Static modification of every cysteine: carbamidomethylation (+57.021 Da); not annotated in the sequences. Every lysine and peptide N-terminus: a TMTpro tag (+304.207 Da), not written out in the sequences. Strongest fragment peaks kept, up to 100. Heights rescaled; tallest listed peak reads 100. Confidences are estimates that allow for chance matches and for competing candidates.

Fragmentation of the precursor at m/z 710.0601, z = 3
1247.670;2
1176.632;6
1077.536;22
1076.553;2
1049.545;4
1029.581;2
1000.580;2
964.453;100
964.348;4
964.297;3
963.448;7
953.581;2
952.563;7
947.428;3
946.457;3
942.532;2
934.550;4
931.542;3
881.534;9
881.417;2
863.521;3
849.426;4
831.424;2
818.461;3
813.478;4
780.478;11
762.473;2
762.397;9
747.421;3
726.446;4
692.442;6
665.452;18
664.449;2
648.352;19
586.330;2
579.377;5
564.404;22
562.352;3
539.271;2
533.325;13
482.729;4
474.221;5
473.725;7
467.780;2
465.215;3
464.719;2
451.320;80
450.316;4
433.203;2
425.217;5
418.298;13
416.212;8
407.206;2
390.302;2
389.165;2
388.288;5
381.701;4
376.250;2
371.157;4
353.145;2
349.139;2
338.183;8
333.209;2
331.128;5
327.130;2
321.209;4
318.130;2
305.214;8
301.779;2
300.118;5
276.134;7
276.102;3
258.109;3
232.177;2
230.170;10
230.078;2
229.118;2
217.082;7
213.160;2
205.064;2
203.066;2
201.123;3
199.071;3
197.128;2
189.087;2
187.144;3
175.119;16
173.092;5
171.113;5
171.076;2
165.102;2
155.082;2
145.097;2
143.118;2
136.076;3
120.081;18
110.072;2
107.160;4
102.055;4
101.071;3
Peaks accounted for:
143.118,internal VA-28
145.097,internal AT-28
155.082,internal AT-18
171.113,internal VA
173.092,internal AT
189.087,internal TD-28
199.071,internal TD-18
201.123,internal DI-28
203.066,internal SD
213.160,internal IV
217.082,internal TD
229.118,internal DI
230.078,internal DN
300.118,internal TDT-18
305.214,whole tag
318.130,internal TDT
389.165,internal ATDT
390.302,a1
418.298,b1
451.320,y1
467.780,y6-18^2
533.325,b2
564.404,y2
648.352,b3
665.452,y3
762.397,b4
762.473,y4-18
780.478,y4
831.424,b5-18
849.426,b5
863.521,y5-18
881.534,y5
934.550,y6-18
947.428,b6-17
952.563,y6
964.453,b6
1049.545,a7
1077.536,b7
Candidate sequences: {"LDDNSDIVATDTIK": "99%"}
Modified residues: only the fixed ones; Theoretical neutral mass: 2127.1556 Da; Share of listed intensity explained: 62%; Bonds covered: 13 of 13; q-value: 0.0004; Precursor neutral mass: 2127.158 Da; Residues whose order the peaks leave open: none

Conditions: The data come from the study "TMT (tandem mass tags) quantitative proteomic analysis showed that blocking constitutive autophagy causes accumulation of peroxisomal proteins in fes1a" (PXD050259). Sample source (organism): Arabidopsis thaliana. Sample details: material: seedlings; medium: MS solid medium. The sample was digested using trypsin. The instrument was Q Exactive HF, and the fragmentation method was HCD.